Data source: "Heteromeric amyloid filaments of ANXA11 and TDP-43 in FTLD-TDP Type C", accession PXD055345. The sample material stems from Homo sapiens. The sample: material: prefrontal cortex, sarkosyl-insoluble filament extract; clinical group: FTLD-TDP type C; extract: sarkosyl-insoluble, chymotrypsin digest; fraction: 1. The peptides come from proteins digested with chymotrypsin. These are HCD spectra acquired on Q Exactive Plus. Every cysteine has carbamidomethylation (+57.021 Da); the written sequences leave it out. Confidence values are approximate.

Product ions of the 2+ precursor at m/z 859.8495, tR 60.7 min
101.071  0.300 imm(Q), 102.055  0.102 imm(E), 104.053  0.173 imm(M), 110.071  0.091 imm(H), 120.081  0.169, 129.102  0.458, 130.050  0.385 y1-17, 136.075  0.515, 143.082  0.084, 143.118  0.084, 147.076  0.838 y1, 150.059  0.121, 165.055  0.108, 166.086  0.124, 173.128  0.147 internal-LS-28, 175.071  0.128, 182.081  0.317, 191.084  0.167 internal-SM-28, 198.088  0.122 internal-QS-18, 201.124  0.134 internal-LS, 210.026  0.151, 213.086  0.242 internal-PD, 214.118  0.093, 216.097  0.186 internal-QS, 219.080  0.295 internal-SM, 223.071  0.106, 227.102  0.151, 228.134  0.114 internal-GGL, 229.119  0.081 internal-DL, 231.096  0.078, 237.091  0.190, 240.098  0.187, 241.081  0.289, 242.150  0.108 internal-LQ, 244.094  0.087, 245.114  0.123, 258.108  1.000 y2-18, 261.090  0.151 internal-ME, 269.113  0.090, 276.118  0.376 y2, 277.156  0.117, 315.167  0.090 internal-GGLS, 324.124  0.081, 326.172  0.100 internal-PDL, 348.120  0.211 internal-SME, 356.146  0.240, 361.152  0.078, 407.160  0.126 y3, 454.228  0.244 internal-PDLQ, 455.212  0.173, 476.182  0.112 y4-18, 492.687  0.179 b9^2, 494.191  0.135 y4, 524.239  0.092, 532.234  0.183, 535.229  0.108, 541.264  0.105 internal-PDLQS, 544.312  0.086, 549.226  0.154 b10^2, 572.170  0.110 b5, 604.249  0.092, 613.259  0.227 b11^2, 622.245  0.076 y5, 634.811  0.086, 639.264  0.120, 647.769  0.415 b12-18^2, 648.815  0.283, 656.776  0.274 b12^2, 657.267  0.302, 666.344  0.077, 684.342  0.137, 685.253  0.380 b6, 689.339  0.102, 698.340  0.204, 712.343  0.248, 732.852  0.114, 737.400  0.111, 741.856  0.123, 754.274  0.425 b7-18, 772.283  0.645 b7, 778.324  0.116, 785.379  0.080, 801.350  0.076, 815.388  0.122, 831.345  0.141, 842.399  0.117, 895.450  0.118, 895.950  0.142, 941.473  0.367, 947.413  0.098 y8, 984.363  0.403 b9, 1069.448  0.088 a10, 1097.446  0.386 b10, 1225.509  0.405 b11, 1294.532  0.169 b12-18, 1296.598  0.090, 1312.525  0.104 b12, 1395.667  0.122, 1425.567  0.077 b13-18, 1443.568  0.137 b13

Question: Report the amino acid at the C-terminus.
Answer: Glutamine [Q].

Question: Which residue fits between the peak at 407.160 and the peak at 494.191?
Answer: gap=87.031; residue=serine (S); residue mass=87.032

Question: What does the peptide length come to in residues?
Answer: A total of 15 residues.

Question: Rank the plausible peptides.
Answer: {"CCHGGLSPDLQSMEQ": 0.99}

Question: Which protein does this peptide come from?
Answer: Serine/threonine-protein phosphatase PP1-alpha catalytic subunit (PPP1CA, P62136), residues 171 to 185 (other genes whose proteins hold it: 2).